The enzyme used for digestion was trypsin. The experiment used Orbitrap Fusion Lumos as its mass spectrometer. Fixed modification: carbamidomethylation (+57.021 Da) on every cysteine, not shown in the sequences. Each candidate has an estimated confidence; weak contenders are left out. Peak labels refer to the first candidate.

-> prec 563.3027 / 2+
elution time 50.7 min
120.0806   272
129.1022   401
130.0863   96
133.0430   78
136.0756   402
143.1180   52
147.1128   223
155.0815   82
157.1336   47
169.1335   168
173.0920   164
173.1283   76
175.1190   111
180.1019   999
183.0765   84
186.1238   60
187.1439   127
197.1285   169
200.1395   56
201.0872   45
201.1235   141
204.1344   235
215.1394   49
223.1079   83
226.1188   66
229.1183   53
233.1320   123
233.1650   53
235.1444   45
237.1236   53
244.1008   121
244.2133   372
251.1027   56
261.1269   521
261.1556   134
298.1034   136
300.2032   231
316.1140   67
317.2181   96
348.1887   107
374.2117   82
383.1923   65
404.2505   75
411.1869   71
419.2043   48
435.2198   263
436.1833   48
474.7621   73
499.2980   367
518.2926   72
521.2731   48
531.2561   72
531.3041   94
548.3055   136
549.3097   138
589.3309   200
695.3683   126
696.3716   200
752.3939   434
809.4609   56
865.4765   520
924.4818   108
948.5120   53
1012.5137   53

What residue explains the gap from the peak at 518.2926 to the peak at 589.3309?
Gap: 71.0383 | Match: alanine (A) | Residue mass: 71.0371

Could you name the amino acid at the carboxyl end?
Lysine [K].

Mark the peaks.
129.10,y1-H2O
130.09,y1-NH3
136.08,imm Y
147.11,y1
186.12,y2-H2O
197.13,b2-CH4SO
204.13,y2
233.13,a2
261.13,b2
317.22,y3
374.21,b3
404.25,y4
436.18,internal-YANS
518.29,y5
531.30,parent-CH4SO 2+
589.33,y6
752.39,y7
865.48,y8
948.51,y9-CH4SO
1012.51,y9

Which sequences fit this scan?
LM[Oxidation]IYANSIGK
P(correct): 99%
Alternatives: none
Another precursor seems to contribute: EADLFISSNK [z=2] - b2 201.09, y2 261.16, b3 316.11, y3 348.19, y4 435.22, y5 548.31, y6 695.37